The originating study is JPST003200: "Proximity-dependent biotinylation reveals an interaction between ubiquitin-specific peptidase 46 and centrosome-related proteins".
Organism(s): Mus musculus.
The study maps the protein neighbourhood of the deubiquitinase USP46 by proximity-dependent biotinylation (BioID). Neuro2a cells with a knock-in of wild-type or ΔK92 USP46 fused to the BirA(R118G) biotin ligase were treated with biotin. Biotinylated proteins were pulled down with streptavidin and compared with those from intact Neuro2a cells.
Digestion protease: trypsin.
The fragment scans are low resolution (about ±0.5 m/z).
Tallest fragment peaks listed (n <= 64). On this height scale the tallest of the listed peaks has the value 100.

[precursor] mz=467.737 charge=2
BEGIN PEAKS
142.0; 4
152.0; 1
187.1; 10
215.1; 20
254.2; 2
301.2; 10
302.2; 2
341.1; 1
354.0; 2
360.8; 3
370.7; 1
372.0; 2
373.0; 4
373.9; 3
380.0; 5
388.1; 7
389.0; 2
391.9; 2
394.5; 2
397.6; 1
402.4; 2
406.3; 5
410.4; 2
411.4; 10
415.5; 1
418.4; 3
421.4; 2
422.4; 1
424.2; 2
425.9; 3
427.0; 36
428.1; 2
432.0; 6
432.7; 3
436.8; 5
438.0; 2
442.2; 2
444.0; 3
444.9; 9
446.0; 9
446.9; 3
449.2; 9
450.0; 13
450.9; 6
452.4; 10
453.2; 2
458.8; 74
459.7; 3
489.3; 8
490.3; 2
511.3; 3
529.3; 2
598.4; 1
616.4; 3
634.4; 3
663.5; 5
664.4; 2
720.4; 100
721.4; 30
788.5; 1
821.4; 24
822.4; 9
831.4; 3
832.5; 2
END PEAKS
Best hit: ITGC[+71.0371]TSPGK
Confidence: 90%
Lower-ranked matches: none close
Modified residues: propionamide on C4; Calculated monoisotopic mass: 933.4590 Da; Matched intensity: 64%; Bonds covered: 6 of 8; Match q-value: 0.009; Species: Mus musculus
Peaks accounted for: {"y3": 301.2, "y4": 388.1, "y5": 489.3, "y6": 663.5, "y7": 720.4, "y7 2+": 360.8, "y8": 821.4, "y8 2+": 411.4, "b2": 215.1, "b6": 634.4, "b3-H2O": 254.2, "b6-H2O": 616.4, "a2 or y2-NH3": 187.1, "prec-H2O 2+": 458.8, "y4 13C": 389.0, "y5 13C": 490.3, "y6 13C": 664.4, "y7 13C": 721.4, "y8 13C": 822.4}